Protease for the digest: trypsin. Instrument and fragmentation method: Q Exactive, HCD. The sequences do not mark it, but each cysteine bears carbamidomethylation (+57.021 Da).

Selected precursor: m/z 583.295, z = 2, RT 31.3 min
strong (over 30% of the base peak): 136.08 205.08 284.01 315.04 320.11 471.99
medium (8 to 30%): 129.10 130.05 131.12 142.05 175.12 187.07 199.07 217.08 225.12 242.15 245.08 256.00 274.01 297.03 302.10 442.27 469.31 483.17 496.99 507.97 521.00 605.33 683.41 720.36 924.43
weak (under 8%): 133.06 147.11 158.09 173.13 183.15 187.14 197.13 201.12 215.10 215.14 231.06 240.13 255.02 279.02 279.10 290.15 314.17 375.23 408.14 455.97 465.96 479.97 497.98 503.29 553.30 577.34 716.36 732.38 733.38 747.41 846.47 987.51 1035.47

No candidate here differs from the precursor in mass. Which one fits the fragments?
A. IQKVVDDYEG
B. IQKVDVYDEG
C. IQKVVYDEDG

B.

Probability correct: 99%
Explained peaks:
205.08  y2
320.11  y3
483.17  y4
924.43  y8
242.15  b2
469.31  b4
683.41  b6
846.47  b7
187.07  y2-18
302.10  y3-18
1035.47  y9-17
225.12  b2-17
314.17  internal VDV
408.14  internal YDE
442.27  internal KVDV
136.08  Imm-Y